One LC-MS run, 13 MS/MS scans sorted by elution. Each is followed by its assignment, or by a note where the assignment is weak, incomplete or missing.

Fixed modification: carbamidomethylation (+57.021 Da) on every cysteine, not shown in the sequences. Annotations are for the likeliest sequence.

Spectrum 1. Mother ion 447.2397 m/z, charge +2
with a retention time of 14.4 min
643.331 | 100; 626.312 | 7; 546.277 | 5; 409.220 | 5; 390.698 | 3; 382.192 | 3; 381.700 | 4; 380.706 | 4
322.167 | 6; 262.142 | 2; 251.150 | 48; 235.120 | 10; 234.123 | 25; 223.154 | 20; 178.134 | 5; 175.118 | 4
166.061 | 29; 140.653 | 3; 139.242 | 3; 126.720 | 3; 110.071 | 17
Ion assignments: 175.118 = y1, 409.220 = y3, 546.277 = y4, 643.331 = y5, 322.167 = y5²⁺, 390.698 = y6²⁺, 251.150 = b2, 223.154 = a2, 235.120 = int HP, 110.071 = imm. H
Best candidate: LHPHFSR
Confidence: 0.90
Precursor error: -2.1 ppm | Share of listed intensity explained: 72%

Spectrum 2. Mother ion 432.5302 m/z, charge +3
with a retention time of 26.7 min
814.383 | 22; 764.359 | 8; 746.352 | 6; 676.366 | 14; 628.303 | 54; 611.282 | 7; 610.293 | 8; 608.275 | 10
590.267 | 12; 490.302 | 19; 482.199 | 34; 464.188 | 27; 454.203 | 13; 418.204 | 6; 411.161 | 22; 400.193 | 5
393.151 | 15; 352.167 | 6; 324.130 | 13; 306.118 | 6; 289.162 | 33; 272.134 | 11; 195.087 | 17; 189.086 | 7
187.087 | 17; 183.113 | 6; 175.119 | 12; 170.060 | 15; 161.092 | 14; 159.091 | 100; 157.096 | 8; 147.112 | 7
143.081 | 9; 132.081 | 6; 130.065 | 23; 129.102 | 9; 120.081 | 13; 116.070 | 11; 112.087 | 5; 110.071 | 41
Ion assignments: nothing assigned
Best candidate: not identified

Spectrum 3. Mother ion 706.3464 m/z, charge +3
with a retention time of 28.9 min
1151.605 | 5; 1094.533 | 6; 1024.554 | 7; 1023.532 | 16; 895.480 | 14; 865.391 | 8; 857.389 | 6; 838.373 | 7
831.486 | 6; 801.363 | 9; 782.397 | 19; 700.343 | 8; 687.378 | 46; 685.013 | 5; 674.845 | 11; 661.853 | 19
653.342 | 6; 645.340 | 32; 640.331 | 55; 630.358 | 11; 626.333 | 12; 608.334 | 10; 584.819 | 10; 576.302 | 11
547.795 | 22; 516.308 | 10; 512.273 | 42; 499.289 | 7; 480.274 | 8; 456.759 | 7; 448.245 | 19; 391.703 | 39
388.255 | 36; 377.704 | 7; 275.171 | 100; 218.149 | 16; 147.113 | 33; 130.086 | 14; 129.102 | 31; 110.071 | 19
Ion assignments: nothing assigned
Best candidate: unassigned

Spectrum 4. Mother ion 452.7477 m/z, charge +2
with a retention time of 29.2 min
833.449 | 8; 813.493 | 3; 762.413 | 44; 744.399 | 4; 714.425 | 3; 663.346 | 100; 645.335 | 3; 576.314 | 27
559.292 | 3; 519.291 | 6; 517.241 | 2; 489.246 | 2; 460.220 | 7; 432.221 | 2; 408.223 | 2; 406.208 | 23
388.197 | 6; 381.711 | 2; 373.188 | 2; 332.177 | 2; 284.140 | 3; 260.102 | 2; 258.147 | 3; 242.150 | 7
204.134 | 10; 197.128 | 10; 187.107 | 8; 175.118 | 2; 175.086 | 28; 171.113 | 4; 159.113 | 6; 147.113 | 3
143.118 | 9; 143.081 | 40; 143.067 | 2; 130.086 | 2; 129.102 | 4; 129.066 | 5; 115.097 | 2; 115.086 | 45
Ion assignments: nothing assigned
Best candidate: unknown

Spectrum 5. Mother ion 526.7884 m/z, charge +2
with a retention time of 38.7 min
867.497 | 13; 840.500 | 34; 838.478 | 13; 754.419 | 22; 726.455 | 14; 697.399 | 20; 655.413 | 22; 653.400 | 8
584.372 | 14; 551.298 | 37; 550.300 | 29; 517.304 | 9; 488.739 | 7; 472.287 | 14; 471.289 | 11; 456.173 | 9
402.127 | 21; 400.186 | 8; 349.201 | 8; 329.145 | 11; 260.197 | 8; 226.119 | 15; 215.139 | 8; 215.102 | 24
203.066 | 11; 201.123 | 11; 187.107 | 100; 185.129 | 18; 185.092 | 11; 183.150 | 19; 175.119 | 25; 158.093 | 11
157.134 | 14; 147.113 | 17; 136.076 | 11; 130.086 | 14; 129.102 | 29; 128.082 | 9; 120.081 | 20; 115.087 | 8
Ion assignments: nothing assigned
Best candidate: unassigned

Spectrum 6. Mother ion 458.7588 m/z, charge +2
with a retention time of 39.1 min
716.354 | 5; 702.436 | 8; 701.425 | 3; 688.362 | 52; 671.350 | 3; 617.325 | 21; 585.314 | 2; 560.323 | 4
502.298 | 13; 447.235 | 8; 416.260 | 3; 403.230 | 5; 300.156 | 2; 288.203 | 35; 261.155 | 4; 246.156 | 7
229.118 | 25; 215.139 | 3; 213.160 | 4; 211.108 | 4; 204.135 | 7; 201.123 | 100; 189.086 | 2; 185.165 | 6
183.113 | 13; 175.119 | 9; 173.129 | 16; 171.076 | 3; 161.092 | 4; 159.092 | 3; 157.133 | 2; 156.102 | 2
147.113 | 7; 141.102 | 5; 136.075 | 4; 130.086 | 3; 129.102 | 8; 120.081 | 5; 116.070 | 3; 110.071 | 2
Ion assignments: nothing assigned
Best candidate: not identified

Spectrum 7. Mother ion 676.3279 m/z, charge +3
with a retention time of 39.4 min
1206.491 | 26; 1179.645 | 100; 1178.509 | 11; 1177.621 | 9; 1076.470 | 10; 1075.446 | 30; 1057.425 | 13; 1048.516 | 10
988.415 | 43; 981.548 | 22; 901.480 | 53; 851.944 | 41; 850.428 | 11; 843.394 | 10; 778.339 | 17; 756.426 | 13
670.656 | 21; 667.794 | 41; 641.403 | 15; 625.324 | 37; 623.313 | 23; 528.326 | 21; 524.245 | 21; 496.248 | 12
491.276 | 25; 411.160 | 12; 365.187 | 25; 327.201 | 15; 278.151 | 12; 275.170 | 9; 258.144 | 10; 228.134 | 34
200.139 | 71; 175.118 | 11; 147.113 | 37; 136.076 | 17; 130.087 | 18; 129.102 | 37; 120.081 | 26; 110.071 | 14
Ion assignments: nothing assigned
Best candidate: no peptide assigned

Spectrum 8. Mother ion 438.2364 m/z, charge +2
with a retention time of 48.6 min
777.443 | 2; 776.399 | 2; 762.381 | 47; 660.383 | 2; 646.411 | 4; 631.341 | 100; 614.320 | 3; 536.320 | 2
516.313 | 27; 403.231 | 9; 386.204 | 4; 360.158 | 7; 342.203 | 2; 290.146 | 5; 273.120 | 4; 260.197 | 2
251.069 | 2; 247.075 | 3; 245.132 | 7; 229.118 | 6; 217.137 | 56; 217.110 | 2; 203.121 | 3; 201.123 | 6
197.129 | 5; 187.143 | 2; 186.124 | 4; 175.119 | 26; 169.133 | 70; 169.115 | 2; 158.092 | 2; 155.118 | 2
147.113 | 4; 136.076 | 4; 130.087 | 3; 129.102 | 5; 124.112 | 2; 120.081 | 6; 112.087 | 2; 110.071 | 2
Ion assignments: 175.119 = y1, 290.146 = y2, 403.231 = y3, 516.313 = y4, 631.341 = y5, 762.381 = y6, 245.132 = b2, 360.158 = b3, 158.092 = y1-NH3, 273.120 = y2-NH3, 386.204 = y3-NH3, 614.320 = y5-NH3, 217.137 = a2, 201.123 = int DL-CO, 229.118 = int DL, 247.075 = int MD, 342.203 = int DLL, 112.087 = imm. R-NH3
Best candidate: LMDLLDR
Confidence: 0.95
Precursor error: +0.0 ppm | Share of listed intensity explained: 71%

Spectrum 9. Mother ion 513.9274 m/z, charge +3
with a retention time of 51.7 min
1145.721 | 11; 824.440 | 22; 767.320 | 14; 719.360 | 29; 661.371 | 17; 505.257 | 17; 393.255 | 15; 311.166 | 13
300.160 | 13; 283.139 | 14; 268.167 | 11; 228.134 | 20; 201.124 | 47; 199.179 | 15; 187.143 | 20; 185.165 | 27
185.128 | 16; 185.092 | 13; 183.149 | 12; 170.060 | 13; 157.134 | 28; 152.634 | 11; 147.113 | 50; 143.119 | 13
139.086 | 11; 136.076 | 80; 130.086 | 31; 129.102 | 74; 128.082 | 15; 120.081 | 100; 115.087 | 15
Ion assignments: nothing assigned
Best candidate: no peptide assigned

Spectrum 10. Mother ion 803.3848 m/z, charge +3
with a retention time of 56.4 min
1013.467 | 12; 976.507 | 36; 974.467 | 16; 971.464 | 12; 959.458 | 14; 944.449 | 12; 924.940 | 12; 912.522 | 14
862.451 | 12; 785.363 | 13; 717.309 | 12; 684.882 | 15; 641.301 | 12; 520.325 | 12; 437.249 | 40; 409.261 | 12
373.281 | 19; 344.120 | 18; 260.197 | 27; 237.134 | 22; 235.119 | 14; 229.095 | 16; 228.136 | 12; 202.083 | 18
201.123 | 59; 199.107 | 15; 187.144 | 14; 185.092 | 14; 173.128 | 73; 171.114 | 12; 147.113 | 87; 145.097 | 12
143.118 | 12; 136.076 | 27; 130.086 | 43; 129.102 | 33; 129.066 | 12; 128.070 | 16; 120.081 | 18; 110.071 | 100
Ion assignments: nothing assigned
Best candidate: none found

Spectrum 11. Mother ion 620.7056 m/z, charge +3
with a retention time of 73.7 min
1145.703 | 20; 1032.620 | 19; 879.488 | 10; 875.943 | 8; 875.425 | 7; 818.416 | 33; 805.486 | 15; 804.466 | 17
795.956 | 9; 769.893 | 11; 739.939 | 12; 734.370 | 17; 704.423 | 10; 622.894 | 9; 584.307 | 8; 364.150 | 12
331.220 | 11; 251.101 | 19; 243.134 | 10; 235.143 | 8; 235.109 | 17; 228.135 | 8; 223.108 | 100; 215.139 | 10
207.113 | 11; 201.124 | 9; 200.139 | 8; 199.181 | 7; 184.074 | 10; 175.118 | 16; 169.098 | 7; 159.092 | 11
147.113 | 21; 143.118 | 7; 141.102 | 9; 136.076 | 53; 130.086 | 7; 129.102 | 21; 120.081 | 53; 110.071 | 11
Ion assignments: nothing assigned
Best candidate: no confident match

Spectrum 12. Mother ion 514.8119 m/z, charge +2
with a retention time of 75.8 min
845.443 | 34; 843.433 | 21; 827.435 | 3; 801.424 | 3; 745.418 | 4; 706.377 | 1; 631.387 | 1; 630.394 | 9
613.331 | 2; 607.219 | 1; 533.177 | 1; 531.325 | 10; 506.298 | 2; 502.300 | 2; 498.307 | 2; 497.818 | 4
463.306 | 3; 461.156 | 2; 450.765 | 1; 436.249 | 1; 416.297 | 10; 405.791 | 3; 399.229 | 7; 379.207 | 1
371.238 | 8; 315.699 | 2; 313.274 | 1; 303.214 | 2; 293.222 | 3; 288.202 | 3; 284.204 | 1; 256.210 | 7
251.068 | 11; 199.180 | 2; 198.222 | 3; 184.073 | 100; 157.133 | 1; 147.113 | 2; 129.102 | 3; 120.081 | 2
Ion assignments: nothing assigned
Best candidate: unidentified

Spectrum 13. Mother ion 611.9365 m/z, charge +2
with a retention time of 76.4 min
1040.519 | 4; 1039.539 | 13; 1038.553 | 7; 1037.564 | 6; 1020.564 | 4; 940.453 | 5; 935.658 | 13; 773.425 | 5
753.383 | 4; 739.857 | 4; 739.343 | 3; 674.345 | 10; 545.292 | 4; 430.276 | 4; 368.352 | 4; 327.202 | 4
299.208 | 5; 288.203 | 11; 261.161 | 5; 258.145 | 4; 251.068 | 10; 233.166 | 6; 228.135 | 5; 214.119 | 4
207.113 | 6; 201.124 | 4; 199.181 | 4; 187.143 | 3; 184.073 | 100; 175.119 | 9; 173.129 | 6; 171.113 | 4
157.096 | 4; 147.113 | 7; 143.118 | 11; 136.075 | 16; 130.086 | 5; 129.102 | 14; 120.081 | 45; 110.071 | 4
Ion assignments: nothing assigned
Best candidate: no peptide assigned

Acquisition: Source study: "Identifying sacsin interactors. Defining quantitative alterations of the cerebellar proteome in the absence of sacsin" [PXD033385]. The study covers Homo sapiens and Mus musculus. Recorded for this sample: strain: C57BL/6; material: cerebellum; genotype: wild type; extract: whole tissue lysate (8 M urea); method: Orbitrap Exploris 480. Enzyme used for proteolysis: trypsin. The experiment used HCD for fragmentation.